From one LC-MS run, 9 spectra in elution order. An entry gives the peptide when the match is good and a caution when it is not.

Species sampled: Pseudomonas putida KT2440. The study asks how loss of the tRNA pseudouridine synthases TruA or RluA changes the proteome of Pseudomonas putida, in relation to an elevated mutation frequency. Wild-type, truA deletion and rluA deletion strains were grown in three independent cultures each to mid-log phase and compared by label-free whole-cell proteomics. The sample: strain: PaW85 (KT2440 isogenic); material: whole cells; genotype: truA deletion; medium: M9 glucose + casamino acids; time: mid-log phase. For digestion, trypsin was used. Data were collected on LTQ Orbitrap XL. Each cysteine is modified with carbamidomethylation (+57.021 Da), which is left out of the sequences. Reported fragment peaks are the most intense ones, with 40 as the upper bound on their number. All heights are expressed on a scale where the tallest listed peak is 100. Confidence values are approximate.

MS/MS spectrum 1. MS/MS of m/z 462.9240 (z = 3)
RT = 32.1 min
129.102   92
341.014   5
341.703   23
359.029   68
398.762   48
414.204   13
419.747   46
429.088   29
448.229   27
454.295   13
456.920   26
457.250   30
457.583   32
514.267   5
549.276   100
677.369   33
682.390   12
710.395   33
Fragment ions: y3 +WSR = 448.229; y4 +T = 549.276; y5 +K = 677.369; b4 = 514.267; b6 +PV = 710.395; b7^2 +K = 419.747; precursor-18^3 = 456.920; precursor-17^3 = 457.250; precursor-17^3+i = 457.583
Match: NDRKPVKTWSR
Confidence: highly likely, 90%
Alternative assignments: -
PTMs: none
Share of listed intensity explained: 52%
Neutral mass: 1385.750 Da

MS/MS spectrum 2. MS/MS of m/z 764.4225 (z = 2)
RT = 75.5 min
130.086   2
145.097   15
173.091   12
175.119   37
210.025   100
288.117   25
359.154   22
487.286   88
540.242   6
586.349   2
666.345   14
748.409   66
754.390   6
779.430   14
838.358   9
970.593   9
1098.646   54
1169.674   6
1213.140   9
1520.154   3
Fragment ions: y4 = 487.286; y5 +V = 586.349; y9 = 970.593; y11 +GA = 1098.646; y12 +A = 1169.674; b2 +TA = 173.091; b3 +D = 288.117; b4 +A = 359.154; y1-17 = 130.086; b7-18 = 540.242; a2 = 145.097
Match: TADAAGATAVIVPKDK
Confidence: more likely than not, 65%
Alternative assignments: TADAAGATAVLVPKDK (less likely, 20%)
Neutral mass: 1526.830 Da

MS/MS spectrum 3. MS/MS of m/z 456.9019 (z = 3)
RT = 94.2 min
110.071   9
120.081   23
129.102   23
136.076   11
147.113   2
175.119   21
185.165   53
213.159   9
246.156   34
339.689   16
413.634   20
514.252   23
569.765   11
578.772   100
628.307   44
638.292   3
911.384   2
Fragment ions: y1 +R = 175.119; y2 +A = 246.156; y5^2 +RFE = 339.689; y8^2 +AYD = 514.252; y9^2 +E = 578.772; y10^2 +V = 628.307; b2 +IV = 213.159; y9-18^2 = 569.765; a2 = 185.165; imm(F) = 120.081; imm(Y) = 136.076
Match: IVEAYDRFEAR
Confidence: almost certain, 99%
Alternative assignments: -
PTMs: none
Share of listed intensity explained: 85%
Neutral mass: 1367.684 Da

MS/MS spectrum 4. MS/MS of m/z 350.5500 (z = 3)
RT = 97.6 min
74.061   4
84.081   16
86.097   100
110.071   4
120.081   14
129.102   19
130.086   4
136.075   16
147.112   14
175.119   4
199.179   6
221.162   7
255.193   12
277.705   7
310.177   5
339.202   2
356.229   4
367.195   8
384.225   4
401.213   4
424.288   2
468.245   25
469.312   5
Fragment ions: y1 +K = 147.112; y1^2 = 74.061; y2 +Y = 310.177; y3 +G = 367.195; y4 +T = 468.245; b3 +LKN = 356.229; b4 +L = 469.312; y1-18 = 129.102; y1-17 = 130.086; b3-17 = 339.202; imm(K-17) = 84.081; imm(L/I) = 86.097; imm(Y) = 136.075
Match: LKNLLTGYK
Confidence: almost certain, 99%
Alternative assignments: -
PTMs: none
Share of listed intensity explained: 78%
Neutral mass: 1048.628 Da

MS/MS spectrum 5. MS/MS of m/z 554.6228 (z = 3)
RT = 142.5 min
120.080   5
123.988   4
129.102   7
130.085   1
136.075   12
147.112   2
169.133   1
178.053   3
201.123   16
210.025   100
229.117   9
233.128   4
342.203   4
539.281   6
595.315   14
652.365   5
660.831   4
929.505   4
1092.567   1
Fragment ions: y1 +K = 147.112; y8 = 929.505; y9 +Y = 1092.567; y10^2 +P = 595.315; y11^2 +M = 660.831; b2 +DL = 229.117; b3 +L = 342.203; y1-18 = 129.102; y1-17 = 130.085; a2 = 201.123; imm(Y) = 136.075
Match: DLLMPYSEEARPLK
Confidence: highly likely, 90%
Alternative assignments: -
PTMs: none
Share of listed intensity explained: 37%
Neutral mass: 1660.847 Da

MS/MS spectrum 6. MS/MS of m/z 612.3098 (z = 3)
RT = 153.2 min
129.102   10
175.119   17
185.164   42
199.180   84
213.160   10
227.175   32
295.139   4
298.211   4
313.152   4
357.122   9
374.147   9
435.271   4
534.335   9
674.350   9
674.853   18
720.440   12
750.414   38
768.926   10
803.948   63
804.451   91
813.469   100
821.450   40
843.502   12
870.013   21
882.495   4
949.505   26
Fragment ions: y1 +R = 175.119; y3 +IF = 435.271; y4 +V = 534.335; y6 +SE = 750.414; y7 +A = 821.450; y8 +Q = 949.505; y12^2 = 674.853; b3 +QNM = 374.147; b3-17 = 357.122; internal SQP-18 = 295.139; internal SQP = 313.152
Match: QNMISQPSQASEVIFR
Confidence: almost certain, 99%
Alternative assignments: -
PTMs: none
Share of listed intensity explained: 26%
Neutral mass: 1833.908 Da

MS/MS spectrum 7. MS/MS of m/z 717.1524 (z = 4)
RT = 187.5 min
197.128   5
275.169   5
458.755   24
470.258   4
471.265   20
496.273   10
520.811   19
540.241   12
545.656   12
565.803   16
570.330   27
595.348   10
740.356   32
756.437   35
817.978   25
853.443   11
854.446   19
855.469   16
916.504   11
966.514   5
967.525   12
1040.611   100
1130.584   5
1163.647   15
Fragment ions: y2 +QK = 275.169; y9 = 1040.611; y9^2 = 520.811; y15^2 = 817.978; y15^3 = 545.656; b8 = 916.504; b8^2 = 458.755; b10^2 +VD = 565.803; internal VP = 197.128; internal PDGLL = 496.273; internal PDGLLV = 595.348
Match: KYVHIGFAVDTPDGLLVPVIKNVDQK
Confidence: about even, 60%
Alternative assignments: -
Neutral mass: 2864.580 Da

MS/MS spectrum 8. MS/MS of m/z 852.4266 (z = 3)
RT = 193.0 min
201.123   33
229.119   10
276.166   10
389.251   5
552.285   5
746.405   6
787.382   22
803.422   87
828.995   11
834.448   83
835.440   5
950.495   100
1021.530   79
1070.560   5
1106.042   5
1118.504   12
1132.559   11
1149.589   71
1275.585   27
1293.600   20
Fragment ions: y2 +TR = 276.166; y3 +I = 389.251; y6 +EEV = 746.405; y7 +G = 803.422; y8 +F = 950.495; y9 +A = 1021.530; y10 +Q = 1149.589; b12 = 1293.600; y10-17 = 1132.559; b10-17 = 1118.504; b12-18 = 1275.585; internal SI = 201.123; internal EV = 229.119
Match: KQLEAYADDTASIQAFGEEVITR
Confidence: highly likely, 90%
Alternative assignments: -
PTMs: none
Share of listed intensity explained: 78%
Neutral mass: 2554.258 Da

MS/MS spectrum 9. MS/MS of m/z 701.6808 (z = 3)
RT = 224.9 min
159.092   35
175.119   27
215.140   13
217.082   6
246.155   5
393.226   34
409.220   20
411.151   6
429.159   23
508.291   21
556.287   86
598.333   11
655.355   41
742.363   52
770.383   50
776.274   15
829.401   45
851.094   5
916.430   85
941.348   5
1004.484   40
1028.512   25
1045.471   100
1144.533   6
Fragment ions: y1 +R = 175.119; y3 +FS = 409.220; y4 +V = 508.291; y5 +F = 655.355; y6 +D = 770.383; y8 +SF = 1004.484; b6 = 598.333; b10 = 1028.512
Match: GAAERLPFADASFDFVFSR
Confidence: highly likely, 90%
Alternative assignments: -
PTMs: none
Share of listed intensity explained: 31%
Neutral mass: 2102.021 Da